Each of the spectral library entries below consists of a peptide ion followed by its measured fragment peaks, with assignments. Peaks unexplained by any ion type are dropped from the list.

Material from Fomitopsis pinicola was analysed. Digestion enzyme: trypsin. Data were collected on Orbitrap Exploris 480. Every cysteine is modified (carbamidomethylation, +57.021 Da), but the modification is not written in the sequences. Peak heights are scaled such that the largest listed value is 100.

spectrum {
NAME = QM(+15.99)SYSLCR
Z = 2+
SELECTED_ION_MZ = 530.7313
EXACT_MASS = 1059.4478
133.043 | 69 imm(C(cam)) / 136.075 | 53 imm(Y) / 175.119 | 64 y1 / 259.074 | 41 b2-NH3 / 521.731 | 71 precursor-H2O++ /
522.214 | 27 precursor-NH3++ / 535.263 | 100 y4 / 698.333 | 45 y5 / 785.366 | 75 y6
}
How sure: 99%

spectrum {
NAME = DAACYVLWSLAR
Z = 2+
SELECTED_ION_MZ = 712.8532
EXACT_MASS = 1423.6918
133.043 | 30 imm(C(cam)) / 136.076 | 54 imm(Y) / 159.077 | 29 a2 / 159.093 | 23 imm(W) / 175.119 | 58 y1 /
187.072 | 68 b2 / 258.108 | 47 b3 / 324.100 | 26 CY internal / 446.271 | 29 y4 / 632.354 | 60 y5 /
745.442 | 100 y6 / 844.500 | 68 y7 / 1007.573 | 75 y8 / 1167.607 | 47 y9
}
How sure: 99%

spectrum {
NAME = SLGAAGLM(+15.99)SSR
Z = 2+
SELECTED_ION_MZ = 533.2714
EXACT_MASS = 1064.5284
129.066 | 8 GA internal / 171.113 | 4 LG internal / 173.128 | 100 a2 / 175.119 | 6 y1 / 201.123 | 26 b2 /
258.145 | 28 b3 / 301.189 | 6 a4 / 311.169 | 3 b4-H2O / 329.184 | 3 b4 / 349.181 | 5 y3 /
369.185 | 5 y7++ / 496.219 | 7 y4 / 545.306 | 3 y5-CH4SO / 602.323 | 19 y6-CH4SO / 609.297 | 6 y5 /
666.325 | 19 y6 / 673.362 | 21 y7-CH4SO / 737.359 | 20 y7 / 744.399 | 5 y8-CH4SO / 801.421 | 45 y9-CH4SO /
808.402 | 6 y8 / 865.416 | 40 y9
}
How sure: 99%

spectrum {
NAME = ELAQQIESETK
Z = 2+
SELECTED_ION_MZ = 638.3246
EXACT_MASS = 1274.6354
129.103 | 50 y1-H2O / 130.086 | 28 y1-NH3 / 147.113 | 42 y1 / 215.139 | 100 a2 / 243.134 | 34 b2 /
248.160 | 34 y2 / 313.186 | 35 LAQ internal / 464.231 | 39 y4 / 472.737 | 32 y8-H2O++ / 593.280 | 40 y5 /
706.354 | 54 y6 / 817.400 | 33 y7-NH3 / 834.413 | 42 y7 / 944.463 | 34 y8-H2O / 945.460 | 58 y8-NH3 /
962.476 | 30 y8 / 1033.525 | 31 y9
}
How sure: 99%